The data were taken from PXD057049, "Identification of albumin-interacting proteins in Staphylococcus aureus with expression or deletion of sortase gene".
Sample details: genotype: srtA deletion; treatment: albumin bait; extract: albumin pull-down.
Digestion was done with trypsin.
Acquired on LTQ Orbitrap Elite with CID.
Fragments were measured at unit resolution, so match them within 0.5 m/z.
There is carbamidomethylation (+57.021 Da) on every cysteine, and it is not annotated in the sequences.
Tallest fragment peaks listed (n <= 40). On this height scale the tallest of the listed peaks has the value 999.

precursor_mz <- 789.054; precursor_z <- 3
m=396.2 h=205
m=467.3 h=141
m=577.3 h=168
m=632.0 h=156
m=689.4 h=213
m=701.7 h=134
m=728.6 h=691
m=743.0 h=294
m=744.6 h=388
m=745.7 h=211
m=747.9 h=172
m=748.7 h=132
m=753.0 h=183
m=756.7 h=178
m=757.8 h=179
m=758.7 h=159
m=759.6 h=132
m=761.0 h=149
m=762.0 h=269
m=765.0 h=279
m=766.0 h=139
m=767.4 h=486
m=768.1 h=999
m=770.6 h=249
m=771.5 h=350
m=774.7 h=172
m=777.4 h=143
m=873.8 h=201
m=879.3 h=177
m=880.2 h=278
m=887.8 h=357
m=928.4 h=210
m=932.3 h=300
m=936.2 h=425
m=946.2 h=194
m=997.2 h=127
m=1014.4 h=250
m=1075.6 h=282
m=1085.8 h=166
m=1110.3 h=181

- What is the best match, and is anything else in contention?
  [-17.0265]-QGGLGVIHKNM[+15.9949]GVEEQADEVQK
Probability: 0.99

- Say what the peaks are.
  396.2  b5+
689.4  y6+
879.3  y15++
932.3  b18++
936.2  y16++
1014.4  y18++
1075.6  y9+
1110.3  b21++

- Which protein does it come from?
  Inosine-5'-monophosphate dehydrogenase (guaB, P65169), residues 66 to 87.